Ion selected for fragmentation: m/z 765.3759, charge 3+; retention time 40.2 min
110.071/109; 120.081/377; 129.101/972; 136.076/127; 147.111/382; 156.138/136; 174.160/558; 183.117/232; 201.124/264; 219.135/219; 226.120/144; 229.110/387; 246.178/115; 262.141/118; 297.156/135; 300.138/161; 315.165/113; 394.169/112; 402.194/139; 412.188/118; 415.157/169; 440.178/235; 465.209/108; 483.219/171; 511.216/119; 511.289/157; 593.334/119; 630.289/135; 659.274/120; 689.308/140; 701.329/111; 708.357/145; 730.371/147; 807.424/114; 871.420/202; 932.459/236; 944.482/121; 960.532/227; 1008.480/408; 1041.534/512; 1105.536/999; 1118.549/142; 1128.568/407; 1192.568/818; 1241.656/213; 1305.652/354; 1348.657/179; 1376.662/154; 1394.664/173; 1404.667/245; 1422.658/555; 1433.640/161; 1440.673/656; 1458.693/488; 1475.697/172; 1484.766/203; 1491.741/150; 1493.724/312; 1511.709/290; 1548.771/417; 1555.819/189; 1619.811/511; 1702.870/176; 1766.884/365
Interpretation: LDGGNAFAGSVISPHYDSM(+15.99)LVK
Estimated probability: 99%
Formula: C101H156N26O33S
Calculated monoisotopic mass: 2293.1049 Da
Mass error: +0.4 ppm
Residues the ladder does not order: L1-A6, S10-V11, S18-L20
Assignments:
110.071/109 <imm(H)>; 120.081/377 <imm(F)>; 129.101/972 <y1-H2O>; 136.076/127 <imm(Y)>; 147.111/382 <y1>; 156.138/136 <?>; 174.160/558 <?>; 183.117/232 <?>; 201.124/264 <a2>; 219.135/219 <?>; 226.120/144 <?>; 229.110/387 <?>; 246.178/115 <y2>; 262.141/118 <?>; 297.156/135 <?>; 300.138/161 <?>; 315.165/113 <internal AGSV>; 394.169/112 <?>; 402.194/139 <?>; 412.188/118 <?>; 415.157/169 <?>; 440.178/235 <b5-NH3>; 465.209/108 <?>; 483.219/171 <?>; 511.216/119 <b6-NH3>; 511.289/157 <?>; 593.334/119 <y5>; 630.289/135 <?>; 659.274/120 <?>; 689.308/140 <?>; 701.329/111 <?>; 708.357/145 <y6>; 730.371/147 <?>; 807.424/114 <y7-CH4SO>; 871.420/202 <y7>; 932.459/236 <?>; 944.482/121 <y8-CH4SO>; 960.532/227 <?>; 1008.480/408 <y8>; 1041.534/512 <y9-CH4SO>; 1105.536/999 <y9>; 1118.549/142 <?>; 1128.568/407 <y10-CH4SO>; 1192.568/818 <y10>; 1241.656/213 <y11-CH4SO>; 1305.652/354 <y11>; 1348.657/179 <?>; 1376.662/154 <?>; 1394.664/173 <?>; 1404.667/245 <?>; 1422.658/555 <?>; 1433.640/161 <?>; 1440.673/656 <?>; 1458.693/488 <?>; 1475.697/172 <?>; 1484.766/203 <y14-CH4SO>; 1491.741/150 <y13>; 1493.724/312 <?>; 1511.709/290 <?>; 1548.771/417 <y14>; 1555.819/189 <y15-CH4SO>; 1619.811/511 <y15>; 1702.870/176 <y16-CH4SO>; 1766.884/365 <y16>

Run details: Protein cleavage by trypsin.